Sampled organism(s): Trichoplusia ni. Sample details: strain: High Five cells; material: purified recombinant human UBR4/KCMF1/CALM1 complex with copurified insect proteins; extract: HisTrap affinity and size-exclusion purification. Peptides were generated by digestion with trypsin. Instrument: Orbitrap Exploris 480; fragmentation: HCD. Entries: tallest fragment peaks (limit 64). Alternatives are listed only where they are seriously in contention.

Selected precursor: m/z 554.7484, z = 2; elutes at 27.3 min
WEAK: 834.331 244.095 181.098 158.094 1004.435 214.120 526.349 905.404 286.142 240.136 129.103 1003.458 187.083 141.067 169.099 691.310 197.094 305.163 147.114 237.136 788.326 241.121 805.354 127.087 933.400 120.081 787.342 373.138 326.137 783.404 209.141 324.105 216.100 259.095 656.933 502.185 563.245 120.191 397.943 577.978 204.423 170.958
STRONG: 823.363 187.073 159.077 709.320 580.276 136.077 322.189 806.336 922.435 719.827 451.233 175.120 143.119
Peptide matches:
1. DAVNEEEFR | very strong
Modified residues: none | Chemical formula: C46H69N13O19 | Bonds covered: 7 of 8 | From protein: Eukaryotic translation initiation factor 4 gamma 3 isoform X1 (LOC113495640, A0A7E5VPR5) | Taxon: Trichoplusia ni | Measured neutral mass: 1107.482 Da | Order taken from the database: D1-A2
Assigned peaks: 823.363 y(6); 187.073 b(2); 159.077 a(2); 709.320 y(5); 580.276 y(4); 322.189 y(2); 806.336 y(6)-NH3; 922.435 y(7); 451.233 y(3); 175.120 y(1); 244.095 internal-NE; 158.094 y(1)-NH3; 214.120 internal-VN; 905.404 y(7)-NH3; 286.142 b(3); 691.310 y(5)-H2O; 305.163 y(2)-NH3; 805.354 y(6)-H2O; 120.081 imm F; 373.138 internal-NEE; 216.100 internal-NE-CO; 259.095 internal-EE; 502.185 internal-NEEE; 563.245 y(4)-NH3